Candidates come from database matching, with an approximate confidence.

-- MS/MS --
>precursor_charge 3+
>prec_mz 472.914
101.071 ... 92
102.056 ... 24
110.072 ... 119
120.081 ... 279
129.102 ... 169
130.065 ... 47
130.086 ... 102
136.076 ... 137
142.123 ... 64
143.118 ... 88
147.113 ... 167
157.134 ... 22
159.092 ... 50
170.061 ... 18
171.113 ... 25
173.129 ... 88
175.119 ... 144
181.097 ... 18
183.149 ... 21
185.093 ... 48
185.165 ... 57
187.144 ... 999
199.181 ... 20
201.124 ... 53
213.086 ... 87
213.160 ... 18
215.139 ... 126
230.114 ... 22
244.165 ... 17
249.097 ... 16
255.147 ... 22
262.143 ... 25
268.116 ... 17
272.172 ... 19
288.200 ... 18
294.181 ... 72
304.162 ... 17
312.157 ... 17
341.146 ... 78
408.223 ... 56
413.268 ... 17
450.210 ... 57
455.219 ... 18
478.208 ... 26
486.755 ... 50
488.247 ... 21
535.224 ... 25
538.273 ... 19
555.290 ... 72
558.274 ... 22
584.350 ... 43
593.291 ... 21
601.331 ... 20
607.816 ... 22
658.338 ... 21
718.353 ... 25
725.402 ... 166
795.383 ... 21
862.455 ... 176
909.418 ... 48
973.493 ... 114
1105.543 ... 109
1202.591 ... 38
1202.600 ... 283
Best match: TIPDQHGIFNFK 99%
PTMs: none
Chemical formula: C66H97N17O18
Share of listed intensity explained: 67%
Bond coverage: 8 of 11
Protein: Dolichyl-diphosphooligosaccharide--protein glycosyltransferase subunit WBP1 (SMACR_01348, A0A8S8ZQY6)
Taxon: Sordaria macrospora
Observed mass: 1415.720 Da
Specificity: one end was not made by the enzyme
Residues whose order the peaks leave open: D4-H6, G7-I8
Explained peaks:
187.144	a2
120.081	Imm-F
862.455	b8
129.102	y1-H2O
147.113	y1
725.402	y6
215.139	b2
110.072	Imm-H
973.493	y8-NH3
1105.543	y9
130.086	y1-NH3
101.071	Imm-Q
143.118	int GI-CO
213.086	int PD
341.146	int PDQ
555.290	y4
294.181	y2
408.223	y3
185.093	int PD-CO
1202.591	y10
478.208	int PDQH
171.113	int GI
535.224	int PDQHG
658.338	y11++
593.291	y10-NH3++
538.273	y4-NH3

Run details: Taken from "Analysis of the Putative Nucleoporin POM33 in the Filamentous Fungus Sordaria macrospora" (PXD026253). organism=Sordaria macrospora. The sample: material: mycelium; medium: biomalt maize medium (BMM), liquid; time: 3 days growth; extract: anti-TagRFP-T pulldown, in-gel tryptic digest. Digest: trypsin. For these measurements the instrument was Q Exactive HF. The software merged each recognised isotope cluster into one peak at charge 1.